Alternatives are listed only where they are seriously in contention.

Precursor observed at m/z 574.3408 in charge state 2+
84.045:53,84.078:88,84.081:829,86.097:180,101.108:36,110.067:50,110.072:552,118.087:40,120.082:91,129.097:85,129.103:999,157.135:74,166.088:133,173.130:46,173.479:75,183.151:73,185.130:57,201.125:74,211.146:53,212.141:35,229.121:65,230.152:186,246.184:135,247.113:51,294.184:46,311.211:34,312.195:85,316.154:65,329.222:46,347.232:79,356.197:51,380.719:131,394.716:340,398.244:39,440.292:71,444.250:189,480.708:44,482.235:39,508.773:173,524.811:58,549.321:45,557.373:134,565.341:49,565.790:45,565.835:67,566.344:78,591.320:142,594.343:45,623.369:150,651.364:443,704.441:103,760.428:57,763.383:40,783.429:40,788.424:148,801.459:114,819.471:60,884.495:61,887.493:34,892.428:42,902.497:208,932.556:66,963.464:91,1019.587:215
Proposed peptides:
#1 KSIDFPLTKV, 0.99
Chemical formula: C54H90N12O15; Intensity explained: 36%; Bond coverage: 8 of 9; Observed mass: 1146.667 Da; Order not shown by the fragments: P6-L7
Peaks accounted for: 84.081 is Imm-K-NH3, 86.097 is Imm-L/I, 101.108 is a(1), 118.087 is y(1), 120.082 is Imm-F, 246.184 is y(2), 311.211 is b(3)-H2O, 312.195 is b(3)-NH3, 316.154 is int(SID), 329.222 is b(3), 347.232 is y(3), 440.292 is int(PLTK), 444.250 is b(4), 557.373 is y(5), 565.341 is precursor-H2O^2+, 565.835 is precursor-NH3^2+, 591.320 is b(5), 704.441 is y(6), 801.459 is b(7), 819.471 is y(7), 884.495 is b(8)-H2O, 932.556 is y(8), 1019.587 is y(9)

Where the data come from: Sample origin: Homo sapiens. Sample conditions: run type: fraction series; strain: SK-N-MC expressing HLA-A*02:01; material: cells; health: Ewing sarcoma; treatment: interferon gamma; dose: 100 IU/mL; time: 24 h; extract: HLA class I peptides (bb7.2 immunoprecipitation); fraction: 2. There was no protease digestion in this experiment. Setup: Orbitrap Fusion, HCD.